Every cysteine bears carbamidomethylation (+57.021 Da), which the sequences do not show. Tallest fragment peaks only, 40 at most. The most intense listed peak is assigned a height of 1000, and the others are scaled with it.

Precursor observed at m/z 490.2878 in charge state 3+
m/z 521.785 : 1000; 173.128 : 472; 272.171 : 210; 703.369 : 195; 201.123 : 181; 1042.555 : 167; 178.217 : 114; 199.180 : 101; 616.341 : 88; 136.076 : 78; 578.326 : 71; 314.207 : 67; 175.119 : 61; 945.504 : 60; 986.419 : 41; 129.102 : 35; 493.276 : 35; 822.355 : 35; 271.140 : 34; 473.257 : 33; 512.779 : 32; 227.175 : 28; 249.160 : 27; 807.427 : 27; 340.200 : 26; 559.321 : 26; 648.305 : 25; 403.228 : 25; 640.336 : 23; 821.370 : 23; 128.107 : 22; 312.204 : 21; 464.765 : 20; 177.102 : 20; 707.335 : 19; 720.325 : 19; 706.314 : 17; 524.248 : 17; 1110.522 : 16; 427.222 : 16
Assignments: 175.12 [y1 +R]; 403.23 [y3 +VE]; 559.32 [y5 +GV]; 616.34 [y6 +G]; 703.37 [y7 +S]; 945.50 [y8 +K[GG]]; 473.26 [y8 2+]; 1042.56 [y9 +P]; 521.79 [y9 2+]; 578.33 [y10 2+ +L]; 201.12 [b2 +TV]; 314.21 [b3 +L]; 512.78 [y9-H2O 2+]; 173.13 [a2]; 199.18 [int. LL-CO]; 227.18 [int. LL]; 312.20 [int. PK[GG]-CO]; 340.20 [int. PK[GG]]; 640.34 [int. PK[GG]SGGV]
Top candidate: TVLLPK[GG]SGGVVER - 0.99
Mods: a diglycine remnant of ubiquitin on K6; Calculated monoisotopic mass: 1467.8409 Da; Mass error: +0.4 ppm; Explained intensity: 76%; Backbone bonds with an ion: 9 of 12; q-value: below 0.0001; From protein: Polyribonucleotide 5'-hydroxyl-kinase Clp1 (CLP1, Q92989); Residues: 276-288; Organism: Homo sapiens; Observed mass: 1467.842 Da

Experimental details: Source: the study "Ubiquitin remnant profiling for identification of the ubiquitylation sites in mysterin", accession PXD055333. The biological material was derived from Homo sapiens. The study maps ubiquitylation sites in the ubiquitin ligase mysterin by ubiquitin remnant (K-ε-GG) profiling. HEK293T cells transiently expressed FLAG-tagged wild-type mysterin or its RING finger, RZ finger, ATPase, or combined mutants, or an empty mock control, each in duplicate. Sample conditions: strain: HEK293T; material: cells; extract: K-ε-GG ubiquitin remnant peptide enrichment. Proteins were digested with trypsin. Instrument and fragmentation method: Orbitrap Fusion Lumos, HCD.